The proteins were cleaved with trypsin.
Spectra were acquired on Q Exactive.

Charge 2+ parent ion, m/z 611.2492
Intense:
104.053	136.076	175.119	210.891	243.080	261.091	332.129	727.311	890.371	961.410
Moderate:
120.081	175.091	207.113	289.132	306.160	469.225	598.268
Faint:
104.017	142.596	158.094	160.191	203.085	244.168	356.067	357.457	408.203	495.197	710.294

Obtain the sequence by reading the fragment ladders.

With a charge of 2+, the precursor at m/z 611.2492 amounts to 1220.484 Da as a neutral molecule.

y ions: C-terminus first, starting mass water plus a proton (19.018):
y1 175.119: +156.101 = R
y2 306.160: +131.041 = M
y3 469.225: +163.065 = Y
y4 598.268: +129.043 = E
y5 727.311: +129.043 = E
y6 890.371: +163.060 = Y
y7 961.410: +71.039 = A
Between the last y ion and the whole peptide (MH+): 260.08 = maybe E + M; order not shown

Here is the b series, read from the N-terminus and starting from a proton (1.007):
b2 261.091: +260.084 = maybe E + M; order not shown
b3 332.129: +71.038 = A
b4 495.197: +163.068 = Y

Together the steps give [gap 260.084]AYEEYMR, with each open stretch written as its mass.

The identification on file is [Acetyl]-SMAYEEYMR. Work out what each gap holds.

260.084 = [Acetyl]-SM (calculated 260.083)
Whole peptide: calculated 1220.484 Da, measured 1220.484.

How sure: 0.99
Ion assignments: 104.05 (Imm-M) | 136.08 (Imm-Y) | 158.09 (y1-NH3+) | 175.09 (internal MA-CO) | 175.12 (y1+) | 203.09 (internal MA) | 243.08 (b2-H2O+) | 261.09 (b2+) | 289.13 (y2-NH3+) | 306.16 (y2+) | 332.13 (b3+) | 469.23 (y3+) | 495.20 (b4+) | 598.27 (y4+) | 727.31 (y5+) | 890.37 (y6+) | 961.41 (y7+)